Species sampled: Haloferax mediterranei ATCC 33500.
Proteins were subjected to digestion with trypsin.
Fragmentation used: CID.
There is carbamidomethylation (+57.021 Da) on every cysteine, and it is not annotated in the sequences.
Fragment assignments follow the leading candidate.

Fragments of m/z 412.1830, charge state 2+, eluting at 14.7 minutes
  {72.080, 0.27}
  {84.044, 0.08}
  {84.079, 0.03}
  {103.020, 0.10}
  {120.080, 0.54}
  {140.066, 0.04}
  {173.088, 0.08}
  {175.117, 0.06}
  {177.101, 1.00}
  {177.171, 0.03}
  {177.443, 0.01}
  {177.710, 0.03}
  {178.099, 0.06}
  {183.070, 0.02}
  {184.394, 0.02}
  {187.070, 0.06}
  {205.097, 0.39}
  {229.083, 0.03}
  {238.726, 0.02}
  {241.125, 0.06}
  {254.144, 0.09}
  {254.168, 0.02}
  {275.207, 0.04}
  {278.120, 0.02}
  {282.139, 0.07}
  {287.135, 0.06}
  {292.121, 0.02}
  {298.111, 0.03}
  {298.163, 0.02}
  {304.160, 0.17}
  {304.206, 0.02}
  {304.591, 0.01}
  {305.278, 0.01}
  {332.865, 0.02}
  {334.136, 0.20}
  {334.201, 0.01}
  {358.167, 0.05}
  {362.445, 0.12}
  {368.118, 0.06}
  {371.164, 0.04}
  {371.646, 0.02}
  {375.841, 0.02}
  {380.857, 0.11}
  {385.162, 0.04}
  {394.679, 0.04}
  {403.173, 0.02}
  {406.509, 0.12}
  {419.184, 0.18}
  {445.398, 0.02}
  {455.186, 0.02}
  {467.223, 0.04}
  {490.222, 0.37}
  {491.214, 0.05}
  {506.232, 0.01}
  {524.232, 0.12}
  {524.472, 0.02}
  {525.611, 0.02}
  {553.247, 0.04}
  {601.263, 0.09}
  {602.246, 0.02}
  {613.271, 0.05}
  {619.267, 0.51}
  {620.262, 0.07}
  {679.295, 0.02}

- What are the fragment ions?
  y1 175.117
y2 304.160
y3 419.184
y4 490.222
y5 619.267
b2 205.097
b3 334.136
y2-NH3 287.135
y5-H2O 601.263
y5-NH3 602.246
a2 177.101
precursor-H2O²⁺ 403.173
internal AD 187.070
immonium E-H2O 84.044
immonium F 120.080

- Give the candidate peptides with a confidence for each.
  GFEADER
Certainty: firm, 99%
Other possibilities: -

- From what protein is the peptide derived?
  CBS domain-containing protein (cbs, I3R769), residues 362 to 368.

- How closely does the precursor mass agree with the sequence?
  By calculation the m/z is 412.1827, which means an error of +0.8 ppm.